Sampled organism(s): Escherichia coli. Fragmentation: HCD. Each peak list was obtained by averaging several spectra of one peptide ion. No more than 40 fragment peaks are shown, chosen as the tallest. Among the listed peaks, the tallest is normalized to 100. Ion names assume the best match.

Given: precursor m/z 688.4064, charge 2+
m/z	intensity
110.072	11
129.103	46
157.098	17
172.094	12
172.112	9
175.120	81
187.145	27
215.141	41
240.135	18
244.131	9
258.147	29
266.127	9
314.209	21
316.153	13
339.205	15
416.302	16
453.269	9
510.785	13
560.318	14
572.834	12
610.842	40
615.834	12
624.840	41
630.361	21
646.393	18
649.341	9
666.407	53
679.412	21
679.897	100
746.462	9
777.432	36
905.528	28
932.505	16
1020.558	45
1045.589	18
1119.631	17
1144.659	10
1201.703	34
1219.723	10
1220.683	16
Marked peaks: 175.120 -> y1, 187.145 -> a2, 215.141 -> b2, 240.135 -> int KE-H2O, 258.147 -> int KE, 314.209 -> b3, 572.834 -> y9-NH3++, 630.361 -> y5, 679.412 -> parent-H2O++, 679.897 -> parent-NH3++, 746.462 -> b6, 932.505 -> y7-NH3, 1045.589 -> y8-NH3, 1144.659 -> y9-NH3, 1201.703 -> b10
Best candidate: TLVLYRPTKER [90%]
Modifications: none
Chemical formula: C62H106N18O17
Calculated mass: 1374.7983 Da
Bonds covered: 4 of 10
From protein: RNA-binding protein YhbY (yhbY, P0AGK4)
Location: 81-91